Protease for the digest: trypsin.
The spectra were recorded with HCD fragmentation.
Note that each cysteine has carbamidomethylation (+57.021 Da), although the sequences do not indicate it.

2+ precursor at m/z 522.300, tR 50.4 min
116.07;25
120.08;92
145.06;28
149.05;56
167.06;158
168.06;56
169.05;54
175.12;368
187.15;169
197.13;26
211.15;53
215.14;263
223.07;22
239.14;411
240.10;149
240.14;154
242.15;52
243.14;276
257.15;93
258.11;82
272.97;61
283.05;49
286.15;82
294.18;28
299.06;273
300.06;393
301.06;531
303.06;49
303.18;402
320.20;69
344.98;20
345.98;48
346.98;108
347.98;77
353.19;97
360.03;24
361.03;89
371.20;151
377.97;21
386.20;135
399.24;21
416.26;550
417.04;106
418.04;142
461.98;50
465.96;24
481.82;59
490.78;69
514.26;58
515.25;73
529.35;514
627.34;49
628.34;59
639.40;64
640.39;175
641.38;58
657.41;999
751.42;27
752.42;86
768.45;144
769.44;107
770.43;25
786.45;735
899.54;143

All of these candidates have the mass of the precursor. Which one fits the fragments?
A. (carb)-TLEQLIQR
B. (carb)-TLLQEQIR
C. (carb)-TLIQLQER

Pick A, (carb)-TLEQLIQR.

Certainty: near certain, 99%
What each peak is:
* 145.06 = b1
* 175.12 = y1
* 215.14 = internal LE-CO
* 240.10 = internal EQ-H2O
* 240.14 = b2-H2O
* 242.15 = internal QL
* 243.14 = internal LE
* 258.11 = internal EQ
* 286.15 = y2-NH3
* 303.18 = y2
* 353.19 = internal LEQ-H2O
* 371.20 = internal LEQ
* 399.24 = y3-NH3
* 416.26 = y3
* 515.25 = b4
* 529.35 = y4
* 628.34 = b5
* 640.39 = y5-NH3
* 657.41 = y5
* 786.45 = y6
* 899.54 = y7